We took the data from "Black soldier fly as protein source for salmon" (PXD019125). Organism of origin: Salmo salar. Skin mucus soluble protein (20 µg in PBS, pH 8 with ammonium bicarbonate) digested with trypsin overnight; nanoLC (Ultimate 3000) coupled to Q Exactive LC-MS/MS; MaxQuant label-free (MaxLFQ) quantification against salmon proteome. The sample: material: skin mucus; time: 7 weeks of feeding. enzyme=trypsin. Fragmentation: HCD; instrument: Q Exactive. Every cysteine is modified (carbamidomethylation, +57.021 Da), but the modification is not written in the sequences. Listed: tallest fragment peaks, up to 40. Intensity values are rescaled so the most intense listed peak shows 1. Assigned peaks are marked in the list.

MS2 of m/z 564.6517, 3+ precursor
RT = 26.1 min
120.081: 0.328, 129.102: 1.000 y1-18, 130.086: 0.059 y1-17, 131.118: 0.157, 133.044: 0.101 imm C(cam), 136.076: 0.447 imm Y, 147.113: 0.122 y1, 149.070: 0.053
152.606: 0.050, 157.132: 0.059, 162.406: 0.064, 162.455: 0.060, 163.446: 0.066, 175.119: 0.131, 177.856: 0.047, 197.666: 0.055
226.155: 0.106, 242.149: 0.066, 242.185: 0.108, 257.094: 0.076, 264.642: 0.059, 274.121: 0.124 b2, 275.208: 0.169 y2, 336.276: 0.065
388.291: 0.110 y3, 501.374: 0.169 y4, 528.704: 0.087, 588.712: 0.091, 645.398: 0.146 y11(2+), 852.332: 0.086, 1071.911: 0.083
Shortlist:
* LCEPKEASYILIKK	90%
Modified residues: only the fixed ones
Calculated mass: 1690.9328 Da
Backbone bonds with an ion: 6 of 13
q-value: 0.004
Residues whose order the peaks leave open: L1-C2, P4-I10